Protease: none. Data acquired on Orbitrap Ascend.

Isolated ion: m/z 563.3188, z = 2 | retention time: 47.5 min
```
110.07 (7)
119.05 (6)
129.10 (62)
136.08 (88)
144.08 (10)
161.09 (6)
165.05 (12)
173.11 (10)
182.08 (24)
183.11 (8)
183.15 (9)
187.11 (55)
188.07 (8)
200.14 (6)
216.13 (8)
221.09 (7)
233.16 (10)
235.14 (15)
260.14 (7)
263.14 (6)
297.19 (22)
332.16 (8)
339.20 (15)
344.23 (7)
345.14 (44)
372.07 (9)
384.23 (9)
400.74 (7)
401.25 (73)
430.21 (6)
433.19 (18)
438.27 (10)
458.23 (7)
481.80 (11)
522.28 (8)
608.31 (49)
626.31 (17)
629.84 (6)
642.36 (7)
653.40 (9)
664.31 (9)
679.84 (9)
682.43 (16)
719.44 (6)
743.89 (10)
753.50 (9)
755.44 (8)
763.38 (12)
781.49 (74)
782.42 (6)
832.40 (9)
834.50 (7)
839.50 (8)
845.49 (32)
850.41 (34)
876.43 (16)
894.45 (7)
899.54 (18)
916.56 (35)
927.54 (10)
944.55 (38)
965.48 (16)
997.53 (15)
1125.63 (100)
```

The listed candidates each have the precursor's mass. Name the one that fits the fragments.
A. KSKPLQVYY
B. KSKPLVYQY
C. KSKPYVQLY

A: KSKPLQVYY.

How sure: almost certain
Assignments: 1125.63 is precursor, 136.08 is Imm-Y, 781.49 is b7, 345.14 is y2, 944.55 is b8, 916.56 is a8, 182.08 is y1, 682.43 is b6, 997.53 is y8, 339.20 is int PLQ, 438.27 is int PLQV, 753.50 is a7, 216.13 is b2, 344.23 is b3